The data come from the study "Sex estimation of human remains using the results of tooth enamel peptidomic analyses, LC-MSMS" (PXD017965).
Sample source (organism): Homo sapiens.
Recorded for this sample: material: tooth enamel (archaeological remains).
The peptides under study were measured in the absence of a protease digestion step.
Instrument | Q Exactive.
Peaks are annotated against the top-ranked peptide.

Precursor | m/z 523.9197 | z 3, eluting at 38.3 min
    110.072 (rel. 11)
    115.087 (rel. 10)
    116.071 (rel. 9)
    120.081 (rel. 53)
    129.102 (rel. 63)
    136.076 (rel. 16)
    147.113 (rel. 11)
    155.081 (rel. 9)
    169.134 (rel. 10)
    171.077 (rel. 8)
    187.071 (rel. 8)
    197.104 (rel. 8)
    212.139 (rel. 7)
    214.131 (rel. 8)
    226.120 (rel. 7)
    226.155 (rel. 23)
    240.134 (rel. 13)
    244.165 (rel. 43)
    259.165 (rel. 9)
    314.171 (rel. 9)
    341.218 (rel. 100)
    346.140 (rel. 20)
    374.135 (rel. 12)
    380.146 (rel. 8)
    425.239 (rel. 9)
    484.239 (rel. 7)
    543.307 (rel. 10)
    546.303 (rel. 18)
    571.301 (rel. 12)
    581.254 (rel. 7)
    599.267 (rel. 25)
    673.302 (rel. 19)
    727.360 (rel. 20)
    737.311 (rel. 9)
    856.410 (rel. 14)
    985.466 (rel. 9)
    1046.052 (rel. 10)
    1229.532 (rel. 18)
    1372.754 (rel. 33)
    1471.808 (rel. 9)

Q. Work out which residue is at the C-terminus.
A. Lysine (K)

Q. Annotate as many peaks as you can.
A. 147.113 -> y1 +K | 244.165 -> y2 +P | 341.218 -> y3 +P | 374.135 -> b3 +[Gln->pyro-Glu]-QDF | 985.466 -> b8 | 1229.532 -> b10 +ED | 129.102 -> y1-18 | 226.155 -> y2-18 | 346.140 -> a3 | 484.239 -> internal PKEE | 599.267 -> internal PKEED | 120.081 -> F immonium

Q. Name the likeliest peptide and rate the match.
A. [Gln->pyro-Glu]-QDFEKPKEEDPPK
Assignment confidence: confident, 99%

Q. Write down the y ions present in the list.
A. y1, y2 and y3.

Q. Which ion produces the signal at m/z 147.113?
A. m/z 147.113 corresponds to y1, i.e. the last residue (K), charge 1+.

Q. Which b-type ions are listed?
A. b3, b8 and b10.